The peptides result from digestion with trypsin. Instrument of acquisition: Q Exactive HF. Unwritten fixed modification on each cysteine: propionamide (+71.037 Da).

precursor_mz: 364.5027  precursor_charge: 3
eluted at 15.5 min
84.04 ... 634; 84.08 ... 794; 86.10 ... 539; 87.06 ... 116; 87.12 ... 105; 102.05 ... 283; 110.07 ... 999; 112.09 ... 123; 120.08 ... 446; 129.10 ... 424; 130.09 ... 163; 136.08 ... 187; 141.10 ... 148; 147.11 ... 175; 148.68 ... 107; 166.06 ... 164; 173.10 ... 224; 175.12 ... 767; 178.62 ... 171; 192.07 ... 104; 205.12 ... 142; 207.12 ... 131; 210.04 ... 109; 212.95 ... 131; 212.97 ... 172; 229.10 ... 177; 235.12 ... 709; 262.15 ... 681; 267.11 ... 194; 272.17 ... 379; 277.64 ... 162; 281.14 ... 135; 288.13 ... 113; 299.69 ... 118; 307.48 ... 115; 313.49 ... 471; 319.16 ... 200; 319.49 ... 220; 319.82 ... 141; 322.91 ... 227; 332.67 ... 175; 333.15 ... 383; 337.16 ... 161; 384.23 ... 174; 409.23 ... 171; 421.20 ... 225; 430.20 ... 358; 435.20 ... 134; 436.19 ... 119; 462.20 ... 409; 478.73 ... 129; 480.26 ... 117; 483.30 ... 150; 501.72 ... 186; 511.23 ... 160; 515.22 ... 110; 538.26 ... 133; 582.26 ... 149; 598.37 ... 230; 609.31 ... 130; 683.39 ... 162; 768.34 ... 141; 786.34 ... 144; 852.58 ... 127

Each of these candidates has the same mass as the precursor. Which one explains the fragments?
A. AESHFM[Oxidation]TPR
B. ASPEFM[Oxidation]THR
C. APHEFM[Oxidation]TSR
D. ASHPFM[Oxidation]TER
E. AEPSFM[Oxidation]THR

The answer is C. In terms of matched b and y ions, the counts are 2 for A, 1 for B, 6 for C, 1 for D and 1 for E.

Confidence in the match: 0.99
Labelled peaks:
imm E-H2O: 84.04
imm E: 102.05
imm H: 110.07
imm R-NH3: 112.09
imm F: 120.08
a2: 141.10
y3-H2O++: 173.10
y1: 175.12
y2: 262.15
y7-CH4SO++: 430.20
b4: 435.20
y7++: 462.20
y8-H2O++: 501.72
b5: 582.26
y6-H2O: 768.34
y6: 786.34